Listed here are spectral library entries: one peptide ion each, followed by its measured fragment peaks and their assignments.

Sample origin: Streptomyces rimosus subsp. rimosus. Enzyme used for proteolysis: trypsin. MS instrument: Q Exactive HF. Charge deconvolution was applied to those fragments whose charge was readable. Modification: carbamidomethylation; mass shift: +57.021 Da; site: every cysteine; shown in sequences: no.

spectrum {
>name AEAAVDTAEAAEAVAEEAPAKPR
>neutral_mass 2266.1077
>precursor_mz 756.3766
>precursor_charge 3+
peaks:
1996.000[11] y20+
1924.968[20] y19+
1825.897[45] y18+
1807.888[8] y18-H2O+
1710.871[19] y17+
1609.822[17] y16+
1538.785[29] y15+
1510.798[20]
1409.743[40] y14+
1338.707[42] y13+
1267.668[43] y12+
1138.626[50] y11+
1073.535[12]
1067.587[50] y10+
968.519[100] y9+
929.422[8] b10+
897.482[38] y8+
858.384[12] b9+
773.431[7]
768.442[23] y7+
759.316[11]
688.276[10]
658.308[9] b7+
642.330[9]
639.396[30] y6+
568.358[49] y5+
559.236[13]
488.200[10]
442.232[10] b5+
417.163[8] int DTAE
397.211[8]
371.194[9] int EAAV
343.162[42] b4+
315.167[12] a4+
272.171[21] y2+
272.125[90] b3+
201.088[83] b2+
175.120[9] y1+
173.093[43] a2+
171.113[7] int AV
}
Est. probability: 0.99

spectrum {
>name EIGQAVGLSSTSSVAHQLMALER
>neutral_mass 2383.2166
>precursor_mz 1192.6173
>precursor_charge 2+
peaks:
2385.218[41]
2383.223[71]
2366.224[21]
2142.108[15] y21+
1957.026[16] y19+
1885.988[33] y18+
1801.861[15]
1786.918[100] y17+
1768.902[5] y17-H2O+
1730.846[19]
1729.898[10] y16+
1616.810[66] y15+
1567.754[10]
1529.777[28] y14+
1454.672[7]
1442.746[16] y13+
1341.699[17] y12+
1254.668[12] y11+
1184.605[12]
1174.600[7]
1167.631[8] y10+
1068.565[26] y9+
997.527[21] y8+
860.469[14] y7+
778.432[7]
732.409[12] y6+
665.349[7]
619.322[11] y5+
598.321[6] b6+
568.272[5]
499.253[10] b5+
488.285[10] y4+
481.238[18] b5-H2O+
451.195[8]
417.248[5] y3+
410.203[12] b4-H2O+
299.172[9] int IGQ
257.125[5] int GQA
186.088[8] int GQ
175.120[8] y1+
}
Est. probability: 0.99

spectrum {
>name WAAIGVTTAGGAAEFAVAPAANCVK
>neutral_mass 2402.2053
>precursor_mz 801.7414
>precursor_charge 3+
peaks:
1388.713[6]
1262.610[10]
1256.628[17] b14+
1146.592[22]
1127.589[13] b13+
1073.516[6]
1056.550[12] b12+
1033.520[14]
1015.527[24]
1000.526[12] y10+
934.448[14]
929.490[30] y9+
896.588[6]
845.402[11]
830.420[39] y8+
759.384[100] y7+
665.347[6]
662.333[9] y6+
614.305[6]
598.337[10] b6+
591.297[11] y5+
549.287[6]
512.349[7]
485.253[6]
408.227[7]
354.184[8]
337.188[7]
329.162[12] b3+
315.130[6]
285.157[6]
258.126[8] b2+
227.176[7]
215.140[8]
211.145[7]
201.088[6] int AE
199.181[7]
197.130[6]
187.145[8]
175.120[12]
171.113[7] int IG
}
Est. probability: 0.99